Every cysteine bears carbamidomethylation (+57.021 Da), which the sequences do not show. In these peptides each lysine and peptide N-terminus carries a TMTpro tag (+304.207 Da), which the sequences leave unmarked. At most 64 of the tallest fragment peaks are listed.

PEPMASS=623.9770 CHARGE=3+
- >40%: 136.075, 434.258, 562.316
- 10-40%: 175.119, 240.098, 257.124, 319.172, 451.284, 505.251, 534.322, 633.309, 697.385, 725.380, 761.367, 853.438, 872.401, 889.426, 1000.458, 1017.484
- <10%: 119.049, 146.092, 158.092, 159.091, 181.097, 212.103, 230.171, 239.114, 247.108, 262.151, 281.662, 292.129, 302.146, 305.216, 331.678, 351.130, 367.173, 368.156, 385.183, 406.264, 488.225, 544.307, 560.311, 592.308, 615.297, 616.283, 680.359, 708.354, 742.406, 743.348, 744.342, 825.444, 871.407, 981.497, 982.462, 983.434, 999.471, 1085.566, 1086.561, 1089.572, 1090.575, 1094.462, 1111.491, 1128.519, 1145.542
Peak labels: 175.119 = y1 +R, 262.151 = y2 +S, 319.172 = y3 +G, 505.251 = y4 +W, 633.309 = y5 +Q, 761.367 = y6 +Q, 889.426 = y7 +Q, 1017.484 = y8 +Q, 1145.542 = y9 +Q, 434.258 = b1 +E, 562.316 = b2 +Q, 725.380 = b3 +Y, 853.438 = b4 +Q, 981.497 = b5 +Q, 158.092 = y1-NH3, 302.146 = y3-NH3, 488.225 = y4-NH3, 615.297 = y5-H2O, 616.283 = y5-NH3, 744.342 = y6-NH3, 872.401 = y7-NH3, 999.471 = y8-H2O, 1000.458 = y8-NH3, 1128.519 = y9-NH3, 544.307 = b2-H2O, 708.354 = b3-NH3, 406.264 = a1, 534.322 = a2, 697.385 = a3, 825.444 = a4, 257.124 = internal QQ, 292.129 = internal QY, 385.183 = internal QQQ, 136.075 = imm(Y), 159.091 = imm(W), 305.216 = cleaved tag
Candidate sequences:
1. EQYQQQQQWGSR (firm)
Modifications: only the fixed ones
Calculated mass: 1868.9090 Da
Error: +0.1 ppm
Bonds covered: 11 of 11
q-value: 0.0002
Protein: Heterogeneous nuclear ribonucleoprotein D0 (HNRNPD, Q14103)
Order taken from the database: none

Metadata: The material is from Homo sapiens. Experimental condition: material: cells. The digest was prepared with trypsin. The fragmentation method was HCD.